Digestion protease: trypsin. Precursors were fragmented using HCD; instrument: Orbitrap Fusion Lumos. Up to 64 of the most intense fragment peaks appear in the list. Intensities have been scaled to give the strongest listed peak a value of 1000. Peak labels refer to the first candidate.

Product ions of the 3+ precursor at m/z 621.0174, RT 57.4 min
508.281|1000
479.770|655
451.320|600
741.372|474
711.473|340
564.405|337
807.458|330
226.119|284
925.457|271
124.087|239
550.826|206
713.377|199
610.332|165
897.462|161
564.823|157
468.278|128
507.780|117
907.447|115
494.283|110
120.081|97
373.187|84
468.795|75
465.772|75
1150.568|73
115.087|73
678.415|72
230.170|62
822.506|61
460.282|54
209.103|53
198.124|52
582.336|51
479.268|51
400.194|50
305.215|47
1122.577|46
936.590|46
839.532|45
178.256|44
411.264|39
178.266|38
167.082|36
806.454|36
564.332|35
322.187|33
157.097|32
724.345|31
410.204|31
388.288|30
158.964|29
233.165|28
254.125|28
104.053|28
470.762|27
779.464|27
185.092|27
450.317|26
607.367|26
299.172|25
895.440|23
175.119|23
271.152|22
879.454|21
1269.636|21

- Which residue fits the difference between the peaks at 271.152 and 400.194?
  Gap of 129.042 observed, consistent with residue mass 129.043 for glutamate (E).

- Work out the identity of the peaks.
  451.320 → y_1 +K[TMTpro]
564.405 → y_2 +I
711.473 → y_3 +F
839.532 → y_4 +Q
936.590 → y_5 +P
468.795 → y_5^2
271.152 → b_2 +NR
400.194 → b_3 +E
610.332 → b_5 +PL
741.372 → b_6 +M
925.457 → b_8 +PS
1150.568 → b_10 +PQ
822.506 → y_4-NH3
460.282 → y_5-NH3^2
254.125 → b_2-NH3
724.345 → b_6-NH3
907.447 → b_8-H2O
582.336 → a_5
713.377 → a_6
897.462 → a_8
1122.577 → a_10
373.187 → internal PQF
410.204 → internal PSPQ
104.053 → Imm-M
120.081 → Imm-F
305.215 → intact tag

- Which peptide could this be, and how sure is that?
  NREPLMPSPQFIK[TMTpro] 99%

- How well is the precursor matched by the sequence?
  Expected m/z 621.0157; deviation +2.8 ppm.

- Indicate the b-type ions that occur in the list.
  b2, b3, b5, b6, b8 and b10.

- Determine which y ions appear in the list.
  y1, y2, y3, y4 and y5.